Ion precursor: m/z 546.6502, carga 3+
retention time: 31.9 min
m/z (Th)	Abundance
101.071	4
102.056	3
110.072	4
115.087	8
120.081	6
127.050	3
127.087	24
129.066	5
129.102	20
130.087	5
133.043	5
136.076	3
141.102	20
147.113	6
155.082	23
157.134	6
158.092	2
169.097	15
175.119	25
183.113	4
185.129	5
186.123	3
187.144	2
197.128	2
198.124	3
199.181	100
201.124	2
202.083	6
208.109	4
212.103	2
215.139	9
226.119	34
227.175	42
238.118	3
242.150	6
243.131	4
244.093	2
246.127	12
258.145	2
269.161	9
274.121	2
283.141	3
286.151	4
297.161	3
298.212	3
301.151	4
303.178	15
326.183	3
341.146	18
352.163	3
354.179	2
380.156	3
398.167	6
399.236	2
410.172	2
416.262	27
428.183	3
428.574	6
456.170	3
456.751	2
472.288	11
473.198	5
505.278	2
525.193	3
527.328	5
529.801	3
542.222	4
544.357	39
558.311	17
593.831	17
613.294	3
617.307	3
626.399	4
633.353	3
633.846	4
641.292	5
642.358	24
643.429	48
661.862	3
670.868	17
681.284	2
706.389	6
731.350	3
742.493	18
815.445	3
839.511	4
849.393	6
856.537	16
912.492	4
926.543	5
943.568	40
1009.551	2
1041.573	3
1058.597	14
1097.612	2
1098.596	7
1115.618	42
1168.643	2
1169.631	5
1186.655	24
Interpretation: ILAGPAGDSNVVKLQR, confident
Modifications: none | Formula: C71H124N22O22 | Error: +1.7 ppm | Matched intensity: 79% | Cleavages seen: 14 of 15 | Precursor neutral mass: 1636.929 Da | Stretches of unproven order: none
Ion assignments:
- 199.18: a2
- 643.43: y5
- 227.18: b2
- 1115.62: y10
- 943.57: y8
- 544.36: y4
- 226.12: int AGP
- 416.26: y3
- 175.12: y1
- 127.09: int GP-CO
- 1186.66: y11
- 642.36: y12++
- 155.08: int GP
- 141.10: int PA-CO
- 742.49: y6
- 341.15: int PAGD
- 593.83: y11++
- 670.87: y13++
- 558.31: y10++
- 856.54: y7
- 303.18: y2
- 169.10: int PA
- 1058.60: y9
- 472.29: y8++
- 1098.60: y10-NH3
- 242.15: int LQ
- 157.13: int LA-CO
- 202.08: int SN
- 706.39: y14++
- 185.13: int LA
- 129.07: int AG
- 527.33: y4-NH3
- 1169.63: y11-NH3
- 926.54: y8-NH3
- 301.15: int SNV
- 626.40: y5-NH3
- 542.22: int PAGDSN
- 286.15: y2-NH3
- 101.07: Q immonium
- 839.51: y7-NH3
- 633.85: y12-NH3++
- 298.21: b3
- 529.80: y9++
- 283.14: int GPAG
- 1041.57: y9-NH3
- 633.35: y12-H2O++
- 661.86: y13-H2O++
- 1168.64: y11-H2O
- 244.09: int AGD
- 399.24: y3-NH3
- 158.09: y1-NH3
- 1097.61: y10-H2O

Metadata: Source organism: Homo sapiens. Recorded for this sample: strain: HUVEC (primary human umbilical vein endothelial cells); treatment: untreated; method: shotgun LC-MS/MS, Q Exactive. The peptides come from proteins digested with trypsin. Tandem mass spectra were obtained by HCD.